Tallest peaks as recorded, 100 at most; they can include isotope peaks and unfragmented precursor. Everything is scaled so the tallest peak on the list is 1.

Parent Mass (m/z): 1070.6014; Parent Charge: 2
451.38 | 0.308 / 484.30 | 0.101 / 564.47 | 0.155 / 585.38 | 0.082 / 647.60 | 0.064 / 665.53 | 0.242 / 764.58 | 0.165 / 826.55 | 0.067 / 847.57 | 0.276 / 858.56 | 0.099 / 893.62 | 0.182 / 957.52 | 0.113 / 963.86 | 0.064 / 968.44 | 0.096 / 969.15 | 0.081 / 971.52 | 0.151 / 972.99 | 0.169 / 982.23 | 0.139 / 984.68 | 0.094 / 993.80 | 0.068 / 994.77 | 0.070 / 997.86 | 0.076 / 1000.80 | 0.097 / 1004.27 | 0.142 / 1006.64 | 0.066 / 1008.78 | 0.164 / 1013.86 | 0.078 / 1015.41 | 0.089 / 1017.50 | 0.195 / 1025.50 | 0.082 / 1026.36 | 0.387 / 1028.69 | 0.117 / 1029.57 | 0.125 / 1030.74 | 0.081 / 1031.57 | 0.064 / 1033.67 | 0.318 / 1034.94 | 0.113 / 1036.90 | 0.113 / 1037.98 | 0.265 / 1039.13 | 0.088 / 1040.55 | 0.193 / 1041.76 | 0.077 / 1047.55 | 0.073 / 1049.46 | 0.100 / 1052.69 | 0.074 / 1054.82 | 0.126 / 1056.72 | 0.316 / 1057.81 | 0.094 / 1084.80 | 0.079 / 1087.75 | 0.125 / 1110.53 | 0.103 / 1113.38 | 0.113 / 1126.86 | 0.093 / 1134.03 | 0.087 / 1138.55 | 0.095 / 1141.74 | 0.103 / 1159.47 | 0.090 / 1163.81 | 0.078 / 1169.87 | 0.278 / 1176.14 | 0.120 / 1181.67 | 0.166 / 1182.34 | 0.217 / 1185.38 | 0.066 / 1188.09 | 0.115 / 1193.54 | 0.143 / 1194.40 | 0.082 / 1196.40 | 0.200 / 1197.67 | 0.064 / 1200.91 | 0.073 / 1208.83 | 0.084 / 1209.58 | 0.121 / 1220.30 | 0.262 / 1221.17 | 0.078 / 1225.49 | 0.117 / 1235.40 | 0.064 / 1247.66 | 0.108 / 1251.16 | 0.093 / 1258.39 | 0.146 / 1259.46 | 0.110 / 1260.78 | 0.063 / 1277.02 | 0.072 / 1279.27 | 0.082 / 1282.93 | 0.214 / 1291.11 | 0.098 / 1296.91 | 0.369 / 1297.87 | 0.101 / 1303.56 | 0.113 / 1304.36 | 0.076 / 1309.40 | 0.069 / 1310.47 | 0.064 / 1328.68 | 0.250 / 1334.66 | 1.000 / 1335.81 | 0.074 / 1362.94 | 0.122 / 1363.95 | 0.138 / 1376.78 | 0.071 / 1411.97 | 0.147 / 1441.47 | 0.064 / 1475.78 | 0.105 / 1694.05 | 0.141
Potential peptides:
* FGIEPNAELIYEVTLK[TMTpro] (confidence 0.99)
Chemical formula: C94[13C]7H159N19[15N]2O29
Theoretical neutral mass: 2139.1788 Da
Precursor mass error: +4.4 ppm
Protein match: Peptidyl-prolyl cis-trans isomerase FKBP5 (FKBP5, Q13451)
Position in protein: 233-248
Observed mass: 2139.188 Da
Residues the ladder does not order: F1-E4, P5-A7
Fragment ions: 451.38 -> y1+, 564.47 -> y2+, 665.53 -> y3+, 764.58 -> y4+, 893.62 -> y5+, 1056.72 -> y6+, 1169.87 -> y7+, 1282.93 -> y8+, 1411.97 -> y9+, 1694.05 -> y12+, 847.57 -> y12++, 858.56 -> b8+, 971.52 -> b9+, 1084.80 -> b10+, 1247.66 -> b11+, 1376.78 -> b12+, 1475.78 -> b13+, 647.60 -> y3-H2O+, 1057.81 -> y6+ isotope

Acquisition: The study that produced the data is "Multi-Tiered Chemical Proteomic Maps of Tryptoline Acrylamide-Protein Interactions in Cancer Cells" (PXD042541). Sampled organism(s): Homo sapiens. Sample details: strain: Ramos; material: cells. Protein cleavage by trypsin. Dissociation method: CID. Fragment masses are of low resolution, good to about 0.5 m/z.